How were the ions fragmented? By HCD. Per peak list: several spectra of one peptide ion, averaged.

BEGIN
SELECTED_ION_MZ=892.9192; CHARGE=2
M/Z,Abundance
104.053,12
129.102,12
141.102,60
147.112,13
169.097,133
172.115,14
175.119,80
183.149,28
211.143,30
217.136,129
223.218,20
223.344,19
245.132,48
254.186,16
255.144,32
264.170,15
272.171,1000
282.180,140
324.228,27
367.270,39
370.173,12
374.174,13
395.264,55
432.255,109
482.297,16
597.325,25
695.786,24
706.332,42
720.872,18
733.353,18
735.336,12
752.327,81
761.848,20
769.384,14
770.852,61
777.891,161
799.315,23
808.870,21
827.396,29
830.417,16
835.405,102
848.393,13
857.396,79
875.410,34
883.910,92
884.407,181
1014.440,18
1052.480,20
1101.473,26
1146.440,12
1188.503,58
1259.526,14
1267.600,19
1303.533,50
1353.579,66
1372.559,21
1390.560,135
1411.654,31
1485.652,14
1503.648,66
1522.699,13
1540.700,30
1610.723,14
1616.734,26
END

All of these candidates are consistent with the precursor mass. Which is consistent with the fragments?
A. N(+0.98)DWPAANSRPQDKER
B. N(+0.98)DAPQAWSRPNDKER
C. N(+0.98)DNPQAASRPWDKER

N(+0.98)DNPQAASRPWDKER, listed as C.

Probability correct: 0.99
Ions assigned:
m/z 175.119: y1
m/z 432.255: y3
m/z 720.872: y12²⁺
m/z 733.353: y5
m/z 769.384: y13-NH3²⁺
m/z 777.891: y13²⁺
m/z 799.315: b8
m/z 830.417: y6
m/z 835.405: y14²⁺
m/z 883.910: precursor-H2O²⁺
m/z 884.407: precursor-NH3²⁺
m/z 1052.480: b10
m/z 1353.579: b12
m/z 1610.723: b14